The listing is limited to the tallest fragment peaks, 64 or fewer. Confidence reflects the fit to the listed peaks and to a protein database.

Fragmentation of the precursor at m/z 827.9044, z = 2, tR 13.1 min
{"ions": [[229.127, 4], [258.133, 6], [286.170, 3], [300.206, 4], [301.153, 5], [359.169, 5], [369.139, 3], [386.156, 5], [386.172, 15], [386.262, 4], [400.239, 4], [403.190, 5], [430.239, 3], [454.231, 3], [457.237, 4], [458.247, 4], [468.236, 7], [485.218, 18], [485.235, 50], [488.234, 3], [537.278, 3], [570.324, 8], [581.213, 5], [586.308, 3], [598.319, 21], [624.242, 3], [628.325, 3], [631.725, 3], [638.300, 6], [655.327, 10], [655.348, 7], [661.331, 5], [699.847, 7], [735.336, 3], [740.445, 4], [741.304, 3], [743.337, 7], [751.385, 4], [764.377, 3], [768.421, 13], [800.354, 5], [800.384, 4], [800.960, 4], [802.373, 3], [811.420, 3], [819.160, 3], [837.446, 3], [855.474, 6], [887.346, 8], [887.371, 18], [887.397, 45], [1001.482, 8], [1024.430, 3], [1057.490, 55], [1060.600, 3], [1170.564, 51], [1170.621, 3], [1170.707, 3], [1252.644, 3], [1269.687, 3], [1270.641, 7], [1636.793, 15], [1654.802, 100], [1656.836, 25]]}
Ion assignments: 229.127 a3, 386.172 b4, 457.237 a5, 485.235 b5, 570.324 a6, 598.319 b6, 655.348 b7, 699.847 y14(2+), 743.337 y7, 768.421 b8, 800.354 y8, 837.446 b9-18, 887.397 y9, 1057.490 y11, 1170.564 y12, 1654.802 prec
First choice: [+57.0215]-AGAEVIGISGDDAASHK
P(correct): 0.65
Alternative assignments: anything else (0.35)

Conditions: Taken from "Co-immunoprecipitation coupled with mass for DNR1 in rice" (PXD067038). Sample organism: Oryza sativa. Conditions of this sample: strain: Zhonghua 11; genotype: pAct::DNR1-Flag transgenic; treatment: anti-Flag co-immunoprecipitation of DNR1-Flag; extract: anti-Flag immunoprecipitate, gel band. Digestion was done with trypsin. Data were collected with CID fragmentation on autoflex.